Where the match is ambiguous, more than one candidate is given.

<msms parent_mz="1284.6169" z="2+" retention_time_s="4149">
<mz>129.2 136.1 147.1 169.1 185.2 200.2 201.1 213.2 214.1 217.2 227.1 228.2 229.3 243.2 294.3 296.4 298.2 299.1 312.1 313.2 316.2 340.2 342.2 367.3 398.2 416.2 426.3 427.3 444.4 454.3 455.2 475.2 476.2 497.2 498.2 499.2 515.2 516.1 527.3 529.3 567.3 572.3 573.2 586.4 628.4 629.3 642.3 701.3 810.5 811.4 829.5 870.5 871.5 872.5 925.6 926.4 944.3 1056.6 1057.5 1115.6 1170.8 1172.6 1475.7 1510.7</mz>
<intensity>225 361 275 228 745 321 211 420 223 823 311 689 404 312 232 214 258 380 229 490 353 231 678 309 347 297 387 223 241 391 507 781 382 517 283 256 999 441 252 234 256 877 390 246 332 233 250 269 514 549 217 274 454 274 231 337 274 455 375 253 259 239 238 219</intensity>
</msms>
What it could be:
- SEVQAIIESTPELDMDKDLSGYK: 99%
Modified residues: none | Chemical formula: C110H178N26O42S | Theoretical neutral mass: 2567.2313 Da | Matched intensity: 38% | Backbone bonds with an ion: 15 of 22 | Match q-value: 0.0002 | Protein: C-Jun-amino-terminal kinase-interacting protein 4 (SPAG9, O60271) | Taxon: Homo sapiens | Order not fixed by the main ion series: S1-E2, I7-E8, S9-T10, P11-D14, G21-Y22
Fragment annotation:
| m/z | ion |
|---|---|
| 129.2 | y_1-H2O |
| 136.1 | imm(Y) |
| 147.1 | y_1 |
| 217.2 | b_2 |
| 298.2 | b_3-H2O |
| 316.2 | b_3 |
| 367.3 | y_3 |
| 416.2 | a_4 |
| 426.3 | b_4-H2O |
| 444.4 | b_4 |
| 454.3 | y_4 |
| 497.2 | b_5-H2O |
| 515.2 | b_5 |
| 516.1 | b_5 isotope |
| 567.3 | y_5 |
| 628.4 | b_6 |
| 810.5 | y_7 |
| 870.5 | b_8 |
| 925.6 | y_8 |
| 944.3 | b_17++ |
| 1056.6 | y_9 |
| 1057.5 | y_9 isotope |
| 1510.7 | y_13 |

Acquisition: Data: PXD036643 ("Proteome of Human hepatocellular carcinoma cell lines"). Species: Homo sapiens. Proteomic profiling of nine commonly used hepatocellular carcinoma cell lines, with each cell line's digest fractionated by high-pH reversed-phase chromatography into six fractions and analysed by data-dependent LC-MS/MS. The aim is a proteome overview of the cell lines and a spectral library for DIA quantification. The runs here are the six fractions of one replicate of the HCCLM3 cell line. Recorded for this sample: run type: fraction series; strain: HCCLM3; material: cultured cells; health: hepatocellular carcinoma; medium: DMEM with 10% fetal bovine serum; extract: whole-cell lysate tryptic peptides, high-pH reversed-phase fractionated; fraction: 3. Proteolytic enzyme: trypsin. The peptide ions were fragmented by HCD; the mass spectrometer was Q Exactive HF. Expect fragment mass errors of up to 0.5 m/z.